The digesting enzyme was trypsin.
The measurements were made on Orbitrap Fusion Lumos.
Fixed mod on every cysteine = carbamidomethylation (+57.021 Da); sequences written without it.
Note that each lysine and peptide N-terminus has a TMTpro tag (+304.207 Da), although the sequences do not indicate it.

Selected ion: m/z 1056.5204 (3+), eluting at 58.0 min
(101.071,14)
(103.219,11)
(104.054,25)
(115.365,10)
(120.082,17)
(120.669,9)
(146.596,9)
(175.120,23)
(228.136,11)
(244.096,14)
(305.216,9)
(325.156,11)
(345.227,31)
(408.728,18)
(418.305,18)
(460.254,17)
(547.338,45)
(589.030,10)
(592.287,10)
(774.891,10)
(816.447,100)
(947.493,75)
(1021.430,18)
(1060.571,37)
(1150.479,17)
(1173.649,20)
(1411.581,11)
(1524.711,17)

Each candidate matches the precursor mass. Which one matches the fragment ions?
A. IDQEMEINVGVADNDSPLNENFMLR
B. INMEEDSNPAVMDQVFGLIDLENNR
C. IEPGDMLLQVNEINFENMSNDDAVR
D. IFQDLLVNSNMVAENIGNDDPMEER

Answer C: IEPGDMLLQVNEINFENMSNDDAVR. Matched b and y ions: 2 for A, 2 for B, 12 for C and 2 for D.

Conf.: 0.99
Peaks accounted for: 101.07 is Imm-Q, 104.05 is Imm-M, 120.08 is Imm-F, 175.12 is y1+, 228.14 is int. QV, 244.10 is int. NE, 305.22 is whole tag, 345.23 is y3+, 418.31 is b1+, 460.25 is y4+, 547.34 is b2+, 816.45 is b5+, 947.49 is b6+, 1021.43 is y9+, 1060.57 is b7+, 1150.48 is y10+, 1173.65 is b8+, 1411.58 is y12+